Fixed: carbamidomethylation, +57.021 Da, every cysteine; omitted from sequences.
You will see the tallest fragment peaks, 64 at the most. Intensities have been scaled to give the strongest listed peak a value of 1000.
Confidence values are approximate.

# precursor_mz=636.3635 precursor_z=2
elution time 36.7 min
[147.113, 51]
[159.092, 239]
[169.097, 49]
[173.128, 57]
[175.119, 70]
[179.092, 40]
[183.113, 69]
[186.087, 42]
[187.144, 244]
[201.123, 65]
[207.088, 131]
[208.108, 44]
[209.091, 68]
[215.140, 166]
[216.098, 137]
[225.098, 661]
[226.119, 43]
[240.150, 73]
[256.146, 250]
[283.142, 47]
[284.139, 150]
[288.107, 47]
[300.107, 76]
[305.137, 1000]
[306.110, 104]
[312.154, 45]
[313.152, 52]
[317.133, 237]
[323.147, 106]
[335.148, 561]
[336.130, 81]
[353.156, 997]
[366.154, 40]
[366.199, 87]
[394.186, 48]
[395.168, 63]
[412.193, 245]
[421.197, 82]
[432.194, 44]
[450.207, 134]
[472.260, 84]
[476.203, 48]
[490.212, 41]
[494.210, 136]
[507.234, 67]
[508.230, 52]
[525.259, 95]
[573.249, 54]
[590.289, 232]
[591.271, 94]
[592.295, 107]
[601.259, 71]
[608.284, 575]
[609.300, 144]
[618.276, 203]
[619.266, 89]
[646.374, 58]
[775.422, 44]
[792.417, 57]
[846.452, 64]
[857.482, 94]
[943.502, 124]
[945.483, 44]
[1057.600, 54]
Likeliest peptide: TLISPAQALETK (0.50)
Measured neutral mass: 1270.712 Da
Labelled peaks: {"147.113": "y1", "857.482": "y8", "1057.600": "y10", "215.140": "b2", "187.144": "a2"}

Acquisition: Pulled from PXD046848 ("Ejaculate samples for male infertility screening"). This one is from Homo sapiens. Sample conditions: material: whole ejaculate; clinical group: healthy normozoospermic fertile. Proteins were cut into peptides with trypsin. Instrument | Q Exactive HF.